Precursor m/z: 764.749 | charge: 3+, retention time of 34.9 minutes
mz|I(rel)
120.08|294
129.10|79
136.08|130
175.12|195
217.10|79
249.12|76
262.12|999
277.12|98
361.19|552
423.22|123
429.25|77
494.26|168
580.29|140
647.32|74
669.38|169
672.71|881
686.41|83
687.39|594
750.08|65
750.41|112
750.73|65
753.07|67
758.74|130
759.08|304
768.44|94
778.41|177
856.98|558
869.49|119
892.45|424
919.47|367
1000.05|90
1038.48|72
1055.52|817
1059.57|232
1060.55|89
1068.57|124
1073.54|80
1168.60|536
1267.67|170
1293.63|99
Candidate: FEFRPLEPGYGLTVGNALRR, 90%
Modifications: none
Molecular formula: C105H162N30O28
Matched intensity: 50%
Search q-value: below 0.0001
Source protein: DNA-directed RNA polymerase subunit alpha (rpoA, F0RF18)
Residues: 24-43
Species: Cellulophaga lytica
Measured neutral mass: 2291.225 Da
Peak assignments: 120.08 = immonium F, 136.08 = immonium Y, 175.12 = y1, 249.12 = a2, 277.12 = b2, 580.29 = b4, 647.32 = b11++, 669.38 = y6-NH3, 672.71 = y18+++, 686.41 = y6, 687.39 = y13++, 758.74 = prec-H2O+++, 759.08 = prec-NH3+++, 768.44 = y7-NH3, 856.98 = y16++, 869.49 = y8-NH3, 919.47 = b7, 1000.05 = y18-NH3++, 1059.57 = b19++, 1073.54 = b9, 1293.63 = b11
Probably co-isolated: FNVLYNGNIAFEK/2 at m/z 764.90, with 262.12 = b2, 361.19 = b3, 423.22 = y3, 494.26 = y4, 778.41 = y7, 892.45 = y8, 1055.52 = y9, 1168.60 = y10, 1267.67 = y11

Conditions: The study's record names Cellulophaga lytica and Pseudosulfitobacter pseudonitzschiae. Sample conditions: material: cells from agar colonies; medium: RMAR agar (1.2% agar). Peptides were produced with trypsin as the protease. MS instrument: Orbitrap Exploris 480 | fragmentation: HCD.